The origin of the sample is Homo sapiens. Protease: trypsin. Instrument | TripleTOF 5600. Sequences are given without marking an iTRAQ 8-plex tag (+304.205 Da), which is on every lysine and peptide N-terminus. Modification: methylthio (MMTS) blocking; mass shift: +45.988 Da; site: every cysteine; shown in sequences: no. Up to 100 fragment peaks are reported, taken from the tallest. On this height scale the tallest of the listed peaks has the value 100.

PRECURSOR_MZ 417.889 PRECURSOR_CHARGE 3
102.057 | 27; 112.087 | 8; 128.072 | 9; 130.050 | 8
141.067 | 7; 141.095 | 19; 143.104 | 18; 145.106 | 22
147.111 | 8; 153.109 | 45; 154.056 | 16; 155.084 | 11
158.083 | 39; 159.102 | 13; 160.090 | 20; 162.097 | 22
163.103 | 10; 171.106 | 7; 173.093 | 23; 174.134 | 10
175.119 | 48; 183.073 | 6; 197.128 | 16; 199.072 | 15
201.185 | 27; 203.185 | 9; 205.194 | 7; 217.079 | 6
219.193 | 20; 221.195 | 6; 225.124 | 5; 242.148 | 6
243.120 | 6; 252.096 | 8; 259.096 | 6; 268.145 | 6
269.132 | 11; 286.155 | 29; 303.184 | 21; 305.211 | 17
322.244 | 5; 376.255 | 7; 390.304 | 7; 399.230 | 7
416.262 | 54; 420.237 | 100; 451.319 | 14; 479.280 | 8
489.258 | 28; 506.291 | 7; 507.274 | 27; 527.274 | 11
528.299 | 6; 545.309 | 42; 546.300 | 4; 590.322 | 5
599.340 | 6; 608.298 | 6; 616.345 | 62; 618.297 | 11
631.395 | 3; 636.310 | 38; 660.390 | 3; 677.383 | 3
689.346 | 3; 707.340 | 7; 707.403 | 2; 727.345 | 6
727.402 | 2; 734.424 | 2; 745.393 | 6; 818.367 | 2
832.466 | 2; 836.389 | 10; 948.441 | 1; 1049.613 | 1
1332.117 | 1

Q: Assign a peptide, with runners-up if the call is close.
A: DSEAELQR
Certainty: 99%

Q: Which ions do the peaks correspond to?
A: {"420.237": "b1", "616.345": "y5", "416.262": "y3", "175.119": "y1", "545.309": "y4", "636.310": "b3", "286.155": "y2-NH3", "489.258": "b2-H2O", "507.274": "b2", "102.057": "immonium E", "305.211": "cleaved tag", "618.297": "b3-H2O", "836.389": "b5", "479.280": "a2", "112.087": "immonium R-NH3", "399.230": "y3-NH3", "707.340": "b4", "745.393": "y6", "242.148": "internal LQ", "689.346": "b4-H2O", "818.367": "b5-H2O"}